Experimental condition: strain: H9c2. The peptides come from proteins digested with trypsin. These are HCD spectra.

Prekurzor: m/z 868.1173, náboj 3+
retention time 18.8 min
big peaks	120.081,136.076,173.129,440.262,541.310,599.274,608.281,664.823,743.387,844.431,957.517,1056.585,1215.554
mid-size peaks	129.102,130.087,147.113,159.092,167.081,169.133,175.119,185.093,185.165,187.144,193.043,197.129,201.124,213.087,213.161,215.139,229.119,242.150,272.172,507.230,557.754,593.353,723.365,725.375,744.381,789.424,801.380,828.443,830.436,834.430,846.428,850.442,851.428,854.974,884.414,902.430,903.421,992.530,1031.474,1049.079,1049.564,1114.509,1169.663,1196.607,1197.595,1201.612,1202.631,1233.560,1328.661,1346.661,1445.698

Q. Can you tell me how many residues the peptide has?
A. 23 amino acid residues.

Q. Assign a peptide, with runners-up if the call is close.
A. SIPPYNTEVTETTIVITW(+15.99)TPAPR 90%

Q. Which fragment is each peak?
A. y7 at 844.431, y9 at 1056.585, y8 at 957.517, y4 at 440.262, a2 at 173.129, y6 at 743.387, y5 at 541.310, Imm-Y at 136.076, y1 at 175.119, b2 at 201.124, internal TI at 215.139, b8 at 902.430, y6-H2O at 725.375, internal TI-H2O at 197.129, y10 at 1169.663, y2 at 272.172, Imm-W at 159.092, internal IV-CO at 185.165, y21++ at 1201.612, internal TI-CO at 187.144, b8-H2O at 884.414, internal IV at 213.161, internal EV at 229.119

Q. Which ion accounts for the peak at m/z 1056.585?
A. Peak m/z 1056.585 -> y9: the last 9 residues (VITWTPAPR), charge 1+.

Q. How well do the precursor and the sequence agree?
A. Since the calculated m/z is 868.1182, the error works out to -1.0 ppm.